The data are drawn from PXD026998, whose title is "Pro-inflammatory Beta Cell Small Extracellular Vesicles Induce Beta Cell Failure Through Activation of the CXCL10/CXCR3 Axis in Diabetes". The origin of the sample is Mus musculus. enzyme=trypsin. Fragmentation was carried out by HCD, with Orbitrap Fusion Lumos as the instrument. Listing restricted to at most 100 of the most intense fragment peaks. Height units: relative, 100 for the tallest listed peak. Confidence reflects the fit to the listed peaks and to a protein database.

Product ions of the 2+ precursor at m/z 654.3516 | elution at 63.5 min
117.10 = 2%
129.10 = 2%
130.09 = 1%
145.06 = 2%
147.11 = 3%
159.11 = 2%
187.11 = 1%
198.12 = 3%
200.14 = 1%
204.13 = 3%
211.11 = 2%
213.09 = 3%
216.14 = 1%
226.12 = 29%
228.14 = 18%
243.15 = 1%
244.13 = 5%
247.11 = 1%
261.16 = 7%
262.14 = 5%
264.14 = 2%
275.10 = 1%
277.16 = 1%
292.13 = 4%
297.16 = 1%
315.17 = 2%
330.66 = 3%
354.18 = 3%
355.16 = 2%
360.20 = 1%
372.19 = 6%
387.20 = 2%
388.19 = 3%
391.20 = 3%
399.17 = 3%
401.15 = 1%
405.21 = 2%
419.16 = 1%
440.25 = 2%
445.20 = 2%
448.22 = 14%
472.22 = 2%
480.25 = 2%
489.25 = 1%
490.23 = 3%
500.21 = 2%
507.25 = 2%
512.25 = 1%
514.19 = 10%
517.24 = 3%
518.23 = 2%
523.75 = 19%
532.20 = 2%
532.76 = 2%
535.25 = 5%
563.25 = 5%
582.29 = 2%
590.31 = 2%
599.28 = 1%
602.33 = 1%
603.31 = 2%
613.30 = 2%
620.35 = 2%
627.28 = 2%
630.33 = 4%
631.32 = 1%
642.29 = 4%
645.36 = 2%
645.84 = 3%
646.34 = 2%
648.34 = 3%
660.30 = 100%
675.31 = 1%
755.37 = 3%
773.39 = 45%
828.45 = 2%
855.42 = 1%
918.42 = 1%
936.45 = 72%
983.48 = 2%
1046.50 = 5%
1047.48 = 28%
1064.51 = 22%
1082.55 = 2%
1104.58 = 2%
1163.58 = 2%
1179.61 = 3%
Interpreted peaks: 147.11 y1, 204.13 y2, 480.25 y4, 855.42 y7, 983.48 y8, 1082.55 y9, 1179.61 y10, 590.31 y10(2+), 828.45 b7, 1104.58 b9, 129.10 y1-H2O, 130.09 y1-NH3, 187.11 y2-NH3, 315.17 y3-H2O, 645.36 prec-H2O(2+), 645.84 prec-NH3(2+)
Best match: KPVQFLDFEGK
Confidence: 0.90
Also possible: none in contention
Mods: none
Elemental formula: C62H94N14O17
Mass error: -2.7 ppm
Backbone bonds with an ion: 7 of 10
Protein match: Sodium-coupled neutral amino acid transporter 5 (Slc38a5, Q3U1J0)
Protein positions: 47-57
Order not shown by the fragments: F5-D7, F8-E9